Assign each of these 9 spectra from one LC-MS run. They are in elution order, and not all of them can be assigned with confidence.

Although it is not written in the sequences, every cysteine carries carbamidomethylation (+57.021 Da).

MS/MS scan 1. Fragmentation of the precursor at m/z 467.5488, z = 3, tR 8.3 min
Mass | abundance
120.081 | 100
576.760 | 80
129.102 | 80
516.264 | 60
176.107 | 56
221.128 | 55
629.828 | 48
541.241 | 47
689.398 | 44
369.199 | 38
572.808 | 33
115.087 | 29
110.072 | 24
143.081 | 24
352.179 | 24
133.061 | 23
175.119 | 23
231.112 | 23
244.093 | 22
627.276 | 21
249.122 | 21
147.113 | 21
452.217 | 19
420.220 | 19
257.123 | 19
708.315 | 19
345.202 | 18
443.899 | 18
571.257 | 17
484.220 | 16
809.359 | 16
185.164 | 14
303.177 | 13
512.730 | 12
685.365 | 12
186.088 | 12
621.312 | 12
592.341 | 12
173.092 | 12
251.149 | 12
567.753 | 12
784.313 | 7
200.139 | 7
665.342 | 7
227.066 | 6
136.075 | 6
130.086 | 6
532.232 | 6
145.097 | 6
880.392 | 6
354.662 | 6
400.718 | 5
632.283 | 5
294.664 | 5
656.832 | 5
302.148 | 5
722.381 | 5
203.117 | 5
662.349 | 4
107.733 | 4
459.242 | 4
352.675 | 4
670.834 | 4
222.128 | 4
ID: none found
Measured neutral mass: 1399.625 Da

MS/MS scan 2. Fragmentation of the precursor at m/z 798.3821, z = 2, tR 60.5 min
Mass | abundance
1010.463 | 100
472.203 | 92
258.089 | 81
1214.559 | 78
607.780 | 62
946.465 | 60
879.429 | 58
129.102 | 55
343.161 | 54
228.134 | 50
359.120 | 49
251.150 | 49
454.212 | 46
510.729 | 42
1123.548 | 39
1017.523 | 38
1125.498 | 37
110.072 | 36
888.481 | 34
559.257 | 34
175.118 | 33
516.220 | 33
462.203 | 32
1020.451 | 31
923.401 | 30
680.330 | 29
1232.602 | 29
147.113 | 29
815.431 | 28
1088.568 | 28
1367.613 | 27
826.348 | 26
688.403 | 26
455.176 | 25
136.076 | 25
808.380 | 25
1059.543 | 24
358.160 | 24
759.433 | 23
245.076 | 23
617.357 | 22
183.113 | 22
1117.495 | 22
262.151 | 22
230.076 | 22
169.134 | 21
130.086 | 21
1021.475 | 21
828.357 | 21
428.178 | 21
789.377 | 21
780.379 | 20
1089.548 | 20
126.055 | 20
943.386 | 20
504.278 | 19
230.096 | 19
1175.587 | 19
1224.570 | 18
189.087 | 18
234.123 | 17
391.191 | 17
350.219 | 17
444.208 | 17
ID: INDEIMAQTM(ox)EGVK at M+1
Reliability: 99%
PTMs: oxidation on M10
Chemical formula: C65H111N17O25S2
Measured neutral mass: 1594.750 Da (M+1 peak)
Order not shown by the fragments: I1-N2, T9-V13
Matched peaks: 129.102 -> y(1)-H2O | 130.086 -> y(1)-NH3 | 147.113 -> y(1) | 228.134 -> b(2) | 343.161 -> b(3) | 358.160 -> int. DEI | 359.120 -> int. NDE | 444.208 -> a(4) | 455.176 -> b(4)-NH3 | 472.203 -> b(4) | 680.330 -> y(6) | 808.380 -> y(7) | 815.431 -> y(8)-CH4SO | 879.429 -> y(8) | 946.465 -> y(9)-CH4SO | 1010.463 -> y(9) | 1059.543 -> y(10)-CH4SO | 1123.548 -> y(10) | 1367.613 -> y(12)

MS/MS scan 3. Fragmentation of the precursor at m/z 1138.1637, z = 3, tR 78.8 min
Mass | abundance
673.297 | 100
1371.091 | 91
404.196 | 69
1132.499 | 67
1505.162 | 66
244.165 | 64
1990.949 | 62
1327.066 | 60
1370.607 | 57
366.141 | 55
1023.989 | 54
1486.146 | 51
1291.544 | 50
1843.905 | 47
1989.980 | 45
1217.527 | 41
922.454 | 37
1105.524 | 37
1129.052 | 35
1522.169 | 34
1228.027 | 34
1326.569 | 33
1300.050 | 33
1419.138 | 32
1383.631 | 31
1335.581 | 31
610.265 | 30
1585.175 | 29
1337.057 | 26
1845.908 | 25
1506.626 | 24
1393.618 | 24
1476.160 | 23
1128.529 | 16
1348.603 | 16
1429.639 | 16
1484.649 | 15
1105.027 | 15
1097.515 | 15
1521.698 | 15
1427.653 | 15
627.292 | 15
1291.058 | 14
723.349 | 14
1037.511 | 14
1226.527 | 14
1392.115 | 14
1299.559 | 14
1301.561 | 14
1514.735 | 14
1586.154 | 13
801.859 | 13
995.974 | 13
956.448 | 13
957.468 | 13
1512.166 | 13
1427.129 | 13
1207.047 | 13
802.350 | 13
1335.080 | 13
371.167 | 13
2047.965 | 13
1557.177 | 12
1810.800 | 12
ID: GGGQAANALAFGNSWQEETRPGCGATEPGDCPK with a sodium ion in place of a proton (+21.982 Da) (unlocalised)
Reliability: 40%
Measured neutral mass: 3411.469 Da
Matched peaks: 244.165 -> y(2) | 371.167 -> b(5) | 404.196 -> y(3) | 610.265 -> b(8)-NH3 | 627.292 -> b(8) | 673.297 -> y(6) | 723.349 -> b(9)-NH3 | 801.859 -> y(15)(2+) | 802.350 -> y(7) | 1132.499 -> precursor-NH3(3+) | 1228.027 -> y(22)(2+) | 1301.561 -> y(23)(2+) | 1337.057 -> y(24)(2+) | 1370.607 -> b(27)(2+) | 1393.618 -> y(25)(2+) | 1419.138 -> b(28)(2+) | 1484.649 -> y(14)-NH3 | 1486.146 -> y(27)(2+) | 1505.162 -> b(30)(2+) | 1521.698 -> y(28)(2+) | 1557.177 -> y(29)(2+) | 1585.175 -> b(31)(2+) | 1810.800 -> b(18)

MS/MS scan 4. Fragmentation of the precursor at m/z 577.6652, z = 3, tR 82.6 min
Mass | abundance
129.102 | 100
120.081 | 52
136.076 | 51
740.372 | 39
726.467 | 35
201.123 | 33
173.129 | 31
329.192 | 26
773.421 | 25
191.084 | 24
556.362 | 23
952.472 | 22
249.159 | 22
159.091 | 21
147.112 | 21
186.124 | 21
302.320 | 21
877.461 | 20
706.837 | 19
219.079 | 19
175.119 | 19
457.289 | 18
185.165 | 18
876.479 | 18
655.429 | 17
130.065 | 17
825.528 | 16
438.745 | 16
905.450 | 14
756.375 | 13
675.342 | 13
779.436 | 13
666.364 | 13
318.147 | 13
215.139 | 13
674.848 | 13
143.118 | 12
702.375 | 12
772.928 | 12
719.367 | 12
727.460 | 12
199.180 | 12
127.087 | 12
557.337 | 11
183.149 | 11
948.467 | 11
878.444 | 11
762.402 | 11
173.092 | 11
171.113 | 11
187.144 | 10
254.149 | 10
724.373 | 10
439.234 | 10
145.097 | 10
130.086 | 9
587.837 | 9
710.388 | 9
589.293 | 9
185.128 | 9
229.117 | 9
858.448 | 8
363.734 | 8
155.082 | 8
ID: GKGALEYWVAVVKPGR at M+1
Reliability: 99%
PTMs: none
Chemical formula: C81H128N22O20
Measured neutral mass: 1729.974 Da (M+1 peak)
Order not shown by the fragments: G1-K2, G3-E6, P14-G15
Matched peaks: 136.076 -> immonium Y | 159.091 -> immonium W | 175.119 -> y(1) | 186.124 -> b(2) | 329.192 -> y(3) | 363.734 -> y(7)(2+) | 457.289 -> y(4) | 556.362 -> y(5) | 587.837 -> y(10)(2+) | 655.429 -> y(6) | 719.367 -> b(7) | 726.467 -> y(7) | 772.928 -> y(14)(2+) | 825.528 -> y(8) | 877.461 -> a(8) | 905.450 -> b(8)

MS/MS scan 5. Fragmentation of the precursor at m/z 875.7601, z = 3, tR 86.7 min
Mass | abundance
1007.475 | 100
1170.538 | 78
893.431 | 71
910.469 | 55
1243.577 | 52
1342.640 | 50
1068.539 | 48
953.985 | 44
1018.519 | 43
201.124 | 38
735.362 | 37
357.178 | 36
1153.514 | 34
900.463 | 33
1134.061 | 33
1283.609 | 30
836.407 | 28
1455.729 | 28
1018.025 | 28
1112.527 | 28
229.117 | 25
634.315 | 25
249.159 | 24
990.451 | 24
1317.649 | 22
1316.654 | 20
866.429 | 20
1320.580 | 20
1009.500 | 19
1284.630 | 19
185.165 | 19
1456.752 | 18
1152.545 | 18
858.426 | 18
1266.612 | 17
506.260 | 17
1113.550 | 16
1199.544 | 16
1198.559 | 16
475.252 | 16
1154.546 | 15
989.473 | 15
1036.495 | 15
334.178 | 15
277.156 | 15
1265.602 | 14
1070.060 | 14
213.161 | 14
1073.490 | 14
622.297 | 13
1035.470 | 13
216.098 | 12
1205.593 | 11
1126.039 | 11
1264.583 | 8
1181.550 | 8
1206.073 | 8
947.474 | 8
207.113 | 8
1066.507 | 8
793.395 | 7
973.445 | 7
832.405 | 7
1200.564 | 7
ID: no reliable match
Measured neutral mass: 2624.258 Da

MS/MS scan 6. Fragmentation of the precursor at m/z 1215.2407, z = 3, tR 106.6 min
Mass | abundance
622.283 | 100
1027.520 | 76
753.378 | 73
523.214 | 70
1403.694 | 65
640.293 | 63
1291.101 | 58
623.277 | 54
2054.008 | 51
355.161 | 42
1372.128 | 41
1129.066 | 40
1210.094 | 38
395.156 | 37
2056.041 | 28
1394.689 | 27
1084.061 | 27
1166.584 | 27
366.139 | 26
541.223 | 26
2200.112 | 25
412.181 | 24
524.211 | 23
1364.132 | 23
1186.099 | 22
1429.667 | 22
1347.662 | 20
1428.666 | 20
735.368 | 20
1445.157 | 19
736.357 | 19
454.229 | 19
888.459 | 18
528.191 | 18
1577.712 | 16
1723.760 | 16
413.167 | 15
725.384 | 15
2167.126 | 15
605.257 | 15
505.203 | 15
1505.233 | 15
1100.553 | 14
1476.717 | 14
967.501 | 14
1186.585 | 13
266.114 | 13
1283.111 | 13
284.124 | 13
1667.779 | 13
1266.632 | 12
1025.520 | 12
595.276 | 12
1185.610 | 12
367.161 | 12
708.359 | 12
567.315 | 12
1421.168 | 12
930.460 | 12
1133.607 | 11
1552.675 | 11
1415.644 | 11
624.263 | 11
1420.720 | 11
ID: VFRSDDDATHSPM(ox)FTQMEGLVVDKGITLCDLK at M+2
Reliability: 20%
Close rivals: LQQQQRPEDAEDGAEGGGKRGEAGWEGGYPEIVK at M+2 10%; VFRSDDDATHSPM(ox)FTQ(deam)MEGLVVDKGITLCDLK at M+1 5%
Measured neutral mass: 3642.700 Da (M+2 peak)
Matched peaks (first sequence): 1084.061 -> y(19)(2+) | 1723.760 -> b(15) | 2167.126 -> y(19)

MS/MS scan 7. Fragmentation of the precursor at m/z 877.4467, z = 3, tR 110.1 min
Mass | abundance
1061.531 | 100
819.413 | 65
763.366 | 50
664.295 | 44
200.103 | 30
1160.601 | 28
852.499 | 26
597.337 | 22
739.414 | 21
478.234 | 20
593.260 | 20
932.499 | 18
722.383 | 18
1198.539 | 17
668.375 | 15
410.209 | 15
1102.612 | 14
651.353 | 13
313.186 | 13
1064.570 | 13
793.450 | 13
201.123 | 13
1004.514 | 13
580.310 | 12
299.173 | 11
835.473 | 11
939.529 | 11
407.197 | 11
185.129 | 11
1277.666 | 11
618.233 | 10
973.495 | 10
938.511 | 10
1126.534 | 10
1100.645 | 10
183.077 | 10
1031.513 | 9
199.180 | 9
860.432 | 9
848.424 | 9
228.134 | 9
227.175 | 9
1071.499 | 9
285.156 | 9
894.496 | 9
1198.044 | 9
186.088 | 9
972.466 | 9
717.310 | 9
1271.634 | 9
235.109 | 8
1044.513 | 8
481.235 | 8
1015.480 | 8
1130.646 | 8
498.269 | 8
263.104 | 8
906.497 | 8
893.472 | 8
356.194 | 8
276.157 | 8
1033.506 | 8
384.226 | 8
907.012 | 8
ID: AQIANVAAISASDEQVGQLVADAMEK at M+1
Reliability: 99%
PTMs: none
Chemical formula: C110H185N31O41S
Measured neutral mass: 2629.318 Da (M+1 peak)
Order not shown by the fragments: A1-Q2, A11-Q15, Q18-L19, E25-K26
Matched peaks: 183.077 -> b(2)-NH3 | 185.129 -> int. IA | 186.088 -> int. AN | 200.103 -> b(2) | 201.123 -> int. IS | 228.134 -> int. QV | 276.157 -> y(2) | 285.156 -> int. ANV | 299.173 -> int. IAN | 313.186 -> b(3) | 356.194 -> int. ANVA | 384.226 -> b(4) | 407.197 -> y(3) | 478.234 -> y(4) | 498.269 -> b(5) | 580.310 -> b(6)-NH3 | 593.260 -> y(5) | 597.337 -> b(6) | 651.353 -> b(7)-NH3 | 664.295 -> y(6) | 668.375 -> b(7) | 722.383 -> b(8)-NH3 | 739.414 -> b(8) | 763.366 -> y(7) | 835.473 -> b(9)-NH3 | 852.499 -> b(9) | 939.529 -> b(10) | 972.466 -> y(19)-H2O(2+) | 1004.514 -> y(9) | 1044.513 -> y(10)-NH3 | 1061.531 -> y(10) | 1160.601 -> y(11) | 1271.634 -> y(12)-NH3

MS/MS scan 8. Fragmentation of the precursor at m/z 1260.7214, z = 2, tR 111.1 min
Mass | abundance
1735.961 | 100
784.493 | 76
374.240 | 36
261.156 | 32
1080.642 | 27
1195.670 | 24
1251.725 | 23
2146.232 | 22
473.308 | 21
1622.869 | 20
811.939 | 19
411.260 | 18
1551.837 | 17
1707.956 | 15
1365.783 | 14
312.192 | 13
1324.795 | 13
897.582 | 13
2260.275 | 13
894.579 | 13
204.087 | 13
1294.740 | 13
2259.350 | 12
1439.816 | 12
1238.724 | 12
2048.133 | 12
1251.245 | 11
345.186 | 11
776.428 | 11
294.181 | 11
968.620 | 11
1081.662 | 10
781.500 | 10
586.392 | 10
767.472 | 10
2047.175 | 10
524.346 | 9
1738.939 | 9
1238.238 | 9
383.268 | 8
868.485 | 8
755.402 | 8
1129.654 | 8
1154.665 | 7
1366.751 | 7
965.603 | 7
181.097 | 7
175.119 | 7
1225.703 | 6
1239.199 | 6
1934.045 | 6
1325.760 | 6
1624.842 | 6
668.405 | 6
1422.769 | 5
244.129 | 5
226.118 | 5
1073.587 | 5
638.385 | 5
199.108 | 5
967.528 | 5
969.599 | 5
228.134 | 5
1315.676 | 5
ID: TSRPLLIIADDVAGEALPTLVLNK at M+1
Reliability: 99%
PTMs: none
Chemical formula: C113H195N29O35
Measured neutral mass: 2519.428 Da (M+1 peak)
Order not shown by the fragments: T1-R3, P4-L6, P18-T19, N23-K24
Matched peaks: 181.097 -> int. PT-H2O | 199.108 -> int. PT | 228.134 -> int. LN | 244.129 -> y(2)-NH3 | 261.156 -> y(2) | 294.181 -> int. LPT-H2O | 312.192 -> int. LPT | 345.186 -> b(3) | 374.240 -> y(3) | 411.260 -> int. PTLV | 473.308 -> y(4) | 524.346 -> int. PTLVL | 586.392 -> y(5) | 638.385 -> int. PTLVLN | 668.405 -> b(6) | 767.472 -> y(7)-NH3 | 776.428 -> b(15)(2+) | 781.500 -> b(7) | 784.493 -> y(7) | 811.939 -> b(16)(2+) | 868.485 -> b(17)(2+) | 894.579 -> b(8) | 897.582 -> y(8) | 965.603 -> b(9) | 967.528 -> b(19)(2+) | 968.620 -> y(9) | 1080.642 -> b(10) | 1154.665 -> y(11) | 1195.670 -> b(11) | 1225.703 -> y(12) | 1251.245 -> precursor-H2O(2+) | 1251.725 -> precursor-NH3(2+) | 1294.740 -> b(12) | 1324.795 -> y(13) | 1365.783 -> b(13) | 1422.769 -> b(14) | 1439.816 -> y(14) | 1551.837 -> b(15) | 1622.869 -> b(16) | 1707.956 -> a(17) | 1735.961 -> b(17) | 1738.939 -> y(17) | 1934.045 -> b(19) | 2047.175 -> b(20) | 2146.232 -> b(21)

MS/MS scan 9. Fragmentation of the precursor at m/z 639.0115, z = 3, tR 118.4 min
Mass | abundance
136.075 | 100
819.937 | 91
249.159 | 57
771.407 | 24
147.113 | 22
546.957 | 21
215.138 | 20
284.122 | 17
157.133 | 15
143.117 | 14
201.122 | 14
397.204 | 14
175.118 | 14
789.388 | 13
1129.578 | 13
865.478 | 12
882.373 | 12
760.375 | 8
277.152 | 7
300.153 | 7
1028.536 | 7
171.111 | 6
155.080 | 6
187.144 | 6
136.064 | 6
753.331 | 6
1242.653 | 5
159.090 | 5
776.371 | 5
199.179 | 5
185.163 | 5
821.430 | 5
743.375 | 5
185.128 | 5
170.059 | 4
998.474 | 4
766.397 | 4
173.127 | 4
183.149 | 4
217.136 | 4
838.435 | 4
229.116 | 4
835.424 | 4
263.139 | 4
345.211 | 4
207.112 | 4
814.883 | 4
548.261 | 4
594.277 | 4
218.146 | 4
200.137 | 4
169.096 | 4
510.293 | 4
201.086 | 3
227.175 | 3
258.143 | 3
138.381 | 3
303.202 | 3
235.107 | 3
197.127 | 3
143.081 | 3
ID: YLPGELLTYVAEQIGVK + a sodium ion in place of a proton (+21.982 Da) (site open)
Reliability: 90%
Measured neutral mass: 1914.013 Da
Matched peaks: 136.075 -> immonium Y | 143.117 -> int. VA-CO | 147.113 -> y(1) | 155.080 -> int. PG | 171.111 -> int. VA | 187.144 -> int. LT-CO | 197.127 -> int. LT-H2O | 199.179 -> int. LL-CO | 200.137 -> y(4)-NH3(2+) | 215.138 -> int. LT | 227.175 -> int. LL | 249.159 -> a(2) | 263.139 -> int. YV | 277.152 -> b(2) | 284.122 -> int. PGE | 300.153 -> int. GEL | 303.202 -> y(3) | 397.204 -> int. LPGE | 510.293 -> int. PGELL | 546.957 -> y(15)(3+) | 766.397 -> y(7) | 771.407 -> y(14)(2+) | 819.937 -> y(15)(2+) | 865.478 -> y(8) | 1028.536 -> y(9) | 1129.578 -> y(10) | 1242.653 -> y(11)

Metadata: Proteins were digested with trypsin.